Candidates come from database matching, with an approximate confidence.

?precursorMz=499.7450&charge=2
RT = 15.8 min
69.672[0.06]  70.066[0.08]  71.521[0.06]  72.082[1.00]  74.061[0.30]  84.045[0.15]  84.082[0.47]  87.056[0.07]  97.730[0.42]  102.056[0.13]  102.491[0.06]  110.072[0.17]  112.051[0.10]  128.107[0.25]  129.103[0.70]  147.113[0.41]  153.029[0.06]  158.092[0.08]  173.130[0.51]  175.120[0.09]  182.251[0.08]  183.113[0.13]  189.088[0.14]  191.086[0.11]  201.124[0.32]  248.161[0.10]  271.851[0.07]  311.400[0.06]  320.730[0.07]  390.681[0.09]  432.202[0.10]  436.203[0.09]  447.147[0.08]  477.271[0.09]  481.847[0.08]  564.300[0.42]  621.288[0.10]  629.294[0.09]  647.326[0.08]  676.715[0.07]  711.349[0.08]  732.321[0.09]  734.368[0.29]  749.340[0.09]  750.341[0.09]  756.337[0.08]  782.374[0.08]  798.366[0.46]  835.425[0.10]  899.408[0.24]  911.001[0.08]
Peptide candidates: {"VTSM[Oxidation]STQTK": "99%"}
Formula: C39H71N11O17S
Precursor error: +0.4 ppm
Explained intensity: 63%
Backbone bonds with an ion: 6 of 8
Source protein: Charged multivesicular body protein 2b (Chmp2b, Q8BJF9)
Location: 82-90
Taxon: Mus musculus
Measured neutral mass: 997.475 Da
Residues whose order the peaks leave open: S3-M4, T6-Q7
Identified fragments:
69.672[0.06] [n/a]  70.066[0.08] [n/a]  71.521[0.06] [n/a]  72.082[1.00] [imm(V)]  74.061[0.30] [imm(T)]  84.045[0.15] [imm(Q-NH3)]  84.082[0.47] [imm(K-NH3)]  87.056[0.07] [n/a]  97.730[0.42] [n/a]  102.056[0.13] [n/a]  102.491[0.06] [n/a]  110.072[0.17] [n/a]  112.051[0.10] [n/a]  128.107[0.25] [n/a]  129.103[0.70] [y1-H2O]  147.113[0.41] [y1]  153.029[0.06] [n/a]  158.092[0.08] [n/a]  173.130[0.51] [a2]  175.120[0.09] [n/a]  182.251[0.08] [n/a]  183.113[0.13] [b2-H2O]  189.088[0.14] [internal TS]  191.086[0.11] [n/a]  201.124[0.32] [b2]  248.161[0.10] [y2]  271.851[0.07] [n/a]  311.400[0.06] [n/a]  320.730[0.07] [n/a]  390.681[0.09] [y7-H2O 2+]  432.202[0.10] [n/a]  436.203[0.09] [n/a]  447.147[0.08] [n/a]  477.271[0.09] [y4]  481.847[0.08] [n/a]  564.300[0.42] [y5]  621.288[0.10] [n/a]  629.294[0.09] [n/a]  647.326[0.08] [n/a]  676.715[0.07] [n/a]  711.349[0.08] [n/a]  732.321[0.09] [n/a]  734.368[0.29] [y7-CH4SO]  749.340[0.09] [n/a]  750.341[0.09] [n/a]  756.337[0.08] [n/a]  782.374[0.08] [n/a]  798.366[0.46] [y7]  835.425[0.10] [n/a]  899.408[0.24] [y8]  911.001[0.08] [n/a]

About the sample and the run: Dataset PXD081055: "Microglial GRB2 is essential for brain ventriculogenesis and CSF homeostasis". Species sampled: Mus musculus. Experimental condition: material: whole brain; genotype: wild type (Grb2 fl/fl control). The protease here was trypsin. Which instrument and fragmentation? Q Exactive Plus and HCD.